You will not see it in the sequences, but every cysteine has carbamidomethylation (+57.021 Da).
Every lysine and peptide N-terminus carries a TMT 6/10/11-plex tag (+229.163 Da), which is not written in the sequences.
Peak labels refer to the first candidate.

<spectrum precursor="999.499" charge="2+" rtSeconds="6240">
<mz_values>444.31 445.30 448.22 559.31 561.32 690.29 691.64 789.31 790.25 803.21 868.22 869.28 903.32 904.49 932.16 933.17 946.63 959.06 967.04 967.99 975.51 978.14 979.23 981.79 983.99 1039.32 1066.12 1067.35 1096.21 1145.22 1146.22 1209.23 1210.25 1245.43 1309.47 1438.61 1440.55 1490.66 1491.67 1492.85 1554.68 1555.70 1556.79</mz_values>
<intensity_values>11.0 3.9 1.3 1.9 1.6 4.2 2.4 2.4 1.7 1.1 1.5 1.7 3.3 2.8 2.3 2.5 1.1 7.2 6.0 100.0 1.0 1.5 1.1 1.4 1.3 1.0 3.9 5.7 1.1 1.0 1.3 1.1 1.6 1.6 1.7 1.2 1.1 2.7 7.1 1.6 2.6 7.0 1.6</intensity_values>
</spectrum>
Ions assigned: y4 444.31; b4 690.29; y4 isotope 445.30; b6 903.32; b11 1554.68; b5 789.31; y8 932.16
Sequences that fit:
  SMLEVNYPM(+15.99)EN(+0.98)GIVR, 0.75
  SMLEVNYP(+15.99)MEN(+0.98)GIVR, 0.05

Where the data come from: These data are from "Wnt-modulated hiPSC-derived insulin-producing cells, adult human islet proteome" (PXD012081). Taxon: Homo sapiens. Recorded for this sample: run type: fraction series; material: hiPSC-derived pancreatic endocrine cells and adult pancreatic islets (mixed in TMT pool); extract: basic pH reversed-phase peptide fraction. Proteolysis was carried out with trypsin. MS/MS on Orbitrap Fusion, fragmentation by CID. Fragment m/z values are accurate only to about 0.5.